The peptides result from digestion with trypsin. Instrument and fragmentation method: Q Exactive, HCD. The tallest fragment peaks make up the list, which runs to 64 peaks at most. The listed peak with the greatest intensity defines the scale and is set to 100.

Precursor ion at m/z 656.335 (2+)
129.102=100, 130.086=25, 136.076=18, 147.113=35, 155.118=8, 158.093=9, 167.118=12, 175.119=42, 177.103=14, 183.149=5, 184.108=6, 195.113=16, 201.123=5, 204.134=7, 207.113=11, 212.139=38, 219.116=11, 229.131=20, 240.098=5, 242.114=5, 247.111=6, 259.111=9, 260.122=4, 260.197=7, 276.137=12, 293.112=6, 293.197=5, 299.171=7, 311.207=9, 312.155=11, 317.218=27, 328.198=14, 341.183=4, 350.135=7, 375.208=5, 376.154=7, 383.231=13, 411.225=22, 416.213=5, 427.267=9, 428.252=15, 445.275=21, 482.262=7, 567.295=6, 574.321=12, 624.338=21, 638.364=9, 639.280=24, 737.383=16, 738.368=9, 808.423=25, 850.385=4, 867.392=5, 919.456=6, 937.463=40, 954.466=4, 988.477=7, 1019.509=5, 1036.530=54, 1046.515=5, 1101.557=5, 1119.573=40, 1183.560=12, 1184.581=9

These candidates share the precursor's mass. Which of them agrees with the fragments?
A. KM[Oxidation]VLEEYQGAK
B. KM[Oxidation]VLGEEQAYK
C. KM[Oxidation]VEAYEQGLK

C, that is, KM[Oxidation]VEAYEQGLK. Matches among the b and y ions: 6 for A, 6 for B and 13 for C.

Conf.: 99%
Ions assigned: y1-H2O 129.102; y1-NH3 130.086; imm Y 136.076; y1 147.113; b2-CH4SO 212.139; b2-NH3 259.111; y2 260.197; b2 276.137; internal QGL 299.171; b3-CH4SO 311.207; y3 317.218; b3 375.208; internal M[Oxidation]VE 376.154; y4-H2O 427.267; y4-NH3 428.252; y4 445.275; y5 574.321; p-CH4SO++ 624.338; y6 737.383; y7 808.423; b7 867.392; y8-H2O 919.456; y8 937.463; b9-CH4SO 988.477; y9-NH3 1019.509; y9 1036.530; b10-CH4SO 1101.557; y10-CH4SO 1119.573; y10 1183.560